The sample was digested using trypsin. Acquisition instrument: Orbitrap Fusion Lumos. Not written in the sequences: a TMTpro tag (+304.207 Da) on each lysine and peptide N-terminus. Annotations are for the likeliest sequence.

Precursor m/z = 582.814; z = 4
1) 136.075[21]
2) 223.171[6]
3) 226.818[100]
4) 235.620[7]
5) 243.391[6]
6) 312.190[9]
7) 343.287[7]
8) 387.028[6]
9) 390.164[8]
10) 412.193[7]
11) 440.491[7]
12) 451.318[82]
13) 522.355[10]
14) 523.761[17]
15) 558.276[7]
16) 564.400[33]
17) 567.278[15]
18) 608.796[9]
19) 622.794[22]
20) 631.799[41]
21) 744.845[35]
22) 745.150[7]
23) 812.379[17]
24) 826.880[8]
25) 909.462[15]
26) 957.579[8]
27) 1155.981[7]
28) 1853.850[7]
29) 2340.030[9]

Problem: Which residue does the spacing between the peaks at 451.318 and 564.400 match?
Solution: That is a gap of 113.082, so it matches leucine or isoleucine (L/I) (residue mass 113.084).

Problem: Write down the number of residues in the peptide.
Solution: Its length is 15 residues.

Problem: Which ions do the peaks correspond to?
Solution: 136.075 [imm. Y] | 390.164 [int. PEY] | 451.318 [y1] | 523.761 [b7++] | 558.276 [b8-H2O++] | 564.400 [y2] | 567.278 [b8++] | 622.794 [b9-H2O++] | 631.799 [b9++] | 744.845 [b11++] | 909.462 [b6]

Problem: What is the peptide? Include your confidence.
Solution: GVADFDHSEPEYLIK [high]

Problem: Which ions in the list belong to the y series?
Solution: y1 and y2.

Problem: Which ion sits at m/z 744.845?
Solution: m/z 744.845 is b11++: the first 11 residues (GVADFDHSEPE), charge 2+.

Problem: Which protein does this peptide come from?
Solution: Schlafen group 3-like DNA/RNA helicase domain-containing protein (Bd2676, Q6MJU2), residues 355 to 369.